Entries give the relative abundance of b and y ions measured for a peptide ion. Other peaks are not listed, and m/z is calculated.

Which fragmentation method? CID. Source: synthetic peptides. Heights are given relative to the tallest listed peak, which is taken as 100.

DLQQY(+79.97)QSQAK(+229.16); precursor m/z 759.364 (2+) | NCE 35
(229.12) 2.0 <b2>
(357.18) 6.0 <b3>
(376.28) 75.0 <y1>
(447.31) 86.0 <y2>
(485.24) 8.0 <b4>
(517.25) 4.0 <y6++>
(575.37) 26.0 <y3>
(581.28) 27.0 <y7++>
(645.31) 52.0 <y8++>
(662.40) 54.0 <y4>
(701.85) 100.0 <y9++>
(728.27) 67.0 <b5>
(790.46) 48.0 <y5>
(856.32) 27.0 <b6>
(943.36) 15.0 <b7>
(1033.49) 40.0 <y6>
(1071.41) 33.0 <b8>
(1142.45) 47.0 <b9>
(1161.55) 18.0 <y7>
(1289.61) 2.0 <y8>

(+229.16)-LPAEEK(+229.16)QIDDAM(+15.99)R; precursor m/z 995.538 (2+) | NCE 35
(343.25) 30.0 <b1>
(393.19) 23.0 <y3>
(440.31) 1.0 <b2>
(508.22) 31.0 <y4>
(511.34) 4.0 <b3>
(611.33) 2.0 <y8++>
(623.25) 4.0 <y5>
(627.88) 2.0 <b7++>
(640.39) 15.0 <b4>
(675.85) 4.0 <y9++>
(684.42) 2.0 <b8++>
(736.33) 2.0 <y6>
(741.93) 9.0 <b9++>
(769.43) 20.0 <b5>
(799.45) 9.0 <b10++>
(824.41) 59.0 <y12++>
(834.96) 4.0 <b11++>
(864.39) 4.0 <y7>
(908.48) 10.0 <b12++>
(1126.69) 8.0 <b6>
(1221.65) 10.0 <y8>
(1254.75) 6.0 <b7>
(1350.69) 8.0 <y9>
(1367.83) 7.0 <b8>
(1479.73) 2.0 <y10>
(1482.86) 100.0 <b9>
(1550.77) 1.0 <y11>
(1597.88) 80.0 <b10>
(1647.82) 33.0 <y12>
(1668.92) 3.0 <b11>
(1815.96) 5.0 <b12>

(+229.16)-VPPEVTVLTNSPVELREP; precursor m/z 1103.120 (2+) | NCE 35
(329.24) 5.0 <b1>
(514.30) 5.0 <y4>
(652.39) 2.0 <b4>
(751.46) 2.0 <b5>
(839.46) 7.0 <y7>
(841.95) 1.0 <y15++>
(852.50) 1.0 <b6>
(890.48) 1.0 <y16++>
(926.49) 6.0 <y8>
(939.00) 100.0 <y17++>
(951.57) 4.0 <b7>
(981.07) 3.0 <b16++>
(1040.54) 6.0 <y9>
(1045.59) 14.0 <b17++>
(1064.66) 3.0 <b8>
(1141.58) 8.0 <y10>
(1254.67) 7.0 <y11>
(1353.74) 4.0 <y12>
(1366.78) 2.0 <b11>
(1454.78) 6.0 <y13>
(1553.85) 6.0 <y14>
(1682.90) 1.0 <y15>
(1691.94) 3.0 <b14>
(1779.95) 3.0 <y16>
(1805.03) 1.0 <b15>
(1877.00) 30.0 <y17>

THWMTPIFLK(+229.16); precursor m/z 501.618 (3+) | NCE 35
(245.18) 7.0 <y2++>
(318.72) 40.0 <y3++>
(375.26) 3.0 <y4++>
(376.28) 90.0 <y1>
(377.67) 20.0 <b6++>
(423.79) 8.0 <y5++>
(425.19) 4.0 <b3>
(434.21) 26.0 <b7++>
(474.31) 3.0 <y6++>
(489.36) 42.0 <y2>
(507.75) 16.0 <b8++>
(556.23) 6.0 <b4>
(564.29) 100.0 <b9++>
(632.87) 2.0 <y8++>
(636.43) 20.0 <y3>
(657.28) 4.0 <b5>
(754.33) 1.0 <b6>
(867.42) 20.0 <b7>
(1014.49) 7.0 <b8>

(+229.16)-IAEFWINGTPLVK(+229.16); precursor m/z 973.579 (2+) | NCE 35
(343.25) 8.0 <b1>
(376.28) 24.0 <y1>
(414.29) 5.0 <b2>
(475.34) 8.0 <y2>
(543.33) 25.0 <b3>
(588.43) 3.0 <y3>
(685.48) 39.0 <y4>
(690.40) 34.0 <b4>
(702.42) 1.0 <y10++>
(786.53) 8.0 <y5>
(802.46) 2.0 <y12++>
(843.55) 100.0 <y6>
(876.48) 52.0 <b5>
(957.59) 12.0 <y7>
(989.57) 33.0 <b6>
(1070.68) 4.0 <y8>
(1103.61) 11.0 <b7>
(1160.63) 2.0 <b8>
(1256.76) 4.0 <y9>
(1261.68) 4.0 <b9>
(1358.73) 1.0 <b10>
(1403.82) 1.0 <y10>
(1471.81) 1.0 <b11>
(1570.88) 4.0 <b12>
(1603.90) 2.0 <y12>

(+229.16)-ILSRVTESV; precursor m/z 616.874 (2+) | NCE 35
(205.12) 5.0 <y2>
(343.25) 24.0 <b1>
(350.24) 15.0 <b4++>
(399.77) 7.0 <b5++>
(435.21) 2.0 <y4>
(450.30) 11.0 <b6++>
(456.34) 14.0 <b2>
(514.82) 100.0 <b7++>
(534.28) 3.0 <y5>
(543.37) 40.0 <b3>
(558.33) 41.0 <b8++>
(690.38) 3.0 <y6>
(699.47) 3.0 <b4>
(777.41) 13.0 <y7>
(798.54) 2.0 <b5>
(890.49) 52.0 <y8>
(899.59) 4.0 <b6>
(1028.63) 3.0 <b7>
(1115.66) 1.0 <b8>

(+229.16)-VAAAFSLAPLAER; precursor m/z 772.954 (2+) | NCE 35
(304.16) 1.0 <y2>
(328.69) 4.0 <y6++>
(329.24) 38.0 <b1>
(375.20) 3.0 <y3>
(400.28) 42.0 <b2>
(428.75) 2.0 <y8++>
(471.31) 54.0 <b3>
(488.28) 1.0 <y4>
(542.35) 54.0 <b4>
(585.34) 38.0 <y5>
(656.37) 32.0 <y6>
(689.42) 41.0 <b5>
(776.45) 15.0 <b6>
(856.49) 49.0 <y8>
(889.53) 24.0 <b7>
(960.57) 82.0 <b8>
(1003.56) 62.0 <y9>
(1057.62) 2.0 <b9>
(1074.59) 56.0 <y10>
(1145.63) 49.0 <y11>
(1170.71) 5.0 <b10>
(1216.67) 100.0 <y12>
(1241.75) 3.0 <b11>
(1370.79) 12.0 <b12>

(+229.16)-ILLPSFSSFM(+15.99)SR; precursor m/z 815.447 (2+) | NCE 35
(343.25) 34.0 <b1>
(456.34) 64.0 <b2>
(569.42) 98.0 <b3>
(643.29) 2.0 <y5>
(666.48) 2.0 <b4>
(730.32) 4.0 <y6>
(753.51) 3.0 <b5>
(877.39) 2.0 <y7>
(900.58) 5.0 <b6>
(964.42) 3.0 <y8>
(987.61) 4.0 <b7>
(1061.47) 100.0 <y9>
(1074.64) 3.0 <b8>
(1174.56) 21.0 <y10>
(1221.71) 4.0 <b9>
(1287.64) 26.0 <y11>
(1368.74) 2.0 <b10>
(1455.78) 2.0 <b11>